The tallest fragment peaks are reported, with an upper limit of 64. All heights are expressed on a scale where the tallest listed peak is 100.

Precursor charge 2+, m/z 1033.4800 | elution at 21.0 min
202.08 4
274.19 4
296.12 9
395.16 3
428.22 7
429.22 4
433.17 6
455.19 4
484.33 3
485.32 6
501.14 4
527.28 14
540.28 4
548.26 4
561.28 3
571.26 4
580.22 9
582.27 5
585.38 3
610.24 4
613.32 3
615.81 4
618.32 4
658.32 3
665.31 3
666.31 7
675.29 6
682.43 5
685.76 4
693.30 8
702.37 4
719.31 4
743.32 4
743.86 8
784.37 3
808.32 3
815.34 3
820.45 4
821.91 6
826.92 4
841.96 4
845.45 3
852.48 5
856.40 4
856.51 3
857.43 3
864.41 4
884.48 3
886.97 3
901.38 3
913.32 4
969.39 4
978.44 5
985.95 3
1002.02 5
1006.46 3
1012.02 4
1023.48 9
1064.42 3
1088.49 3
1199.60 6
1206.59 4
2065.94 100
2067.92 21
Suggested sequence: SFSEELN[Deamidated]GLMDC[Carbamidomethyl]PTPLVR
Estimated probability: 85%
Competing matches: -
PTMs: deamidation on N7 and carbamidomethylation on C12
Monoisotopic mass: 2064.9496 Da
Share of listed intensity explained: 16%
Backbone bonds with an ion: 8 of 17
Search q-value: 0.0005
Protein: Biotin and thiamin synthesis associated (Amuc_1117, B2UR58)
Protein positions: 2-19
Observed mass: 2064.945 Da
Order not fixed by the main ion series: S1-E5, G8-L9, M10-C12, P15-L16, V17-R18
Peak identities: 274.19 y2, 484.33 y4, 585.38 y5, 682.43 y6, 743.86 y13++, 580.22 b5, 693.30 b6, 808.32 b7, 978.44 b9, 864.41 y15-NH3++, 433.17 b4-H2O, 675.29 b6-H2O, 665.31 a6

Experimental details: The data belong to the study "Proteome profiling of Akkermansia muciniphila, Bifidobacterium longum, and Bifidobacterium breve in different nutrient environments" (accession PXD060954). The sample under study is from Akkermansia muciniphila ATCC BAA-835. The sample: strain: ATCC BAA-835; treatment: monoculture; medium: BHI base medium; material: cell pellet; time: 24 h. Proteolysis: trypsin. Source instrument: timsTOF Pro.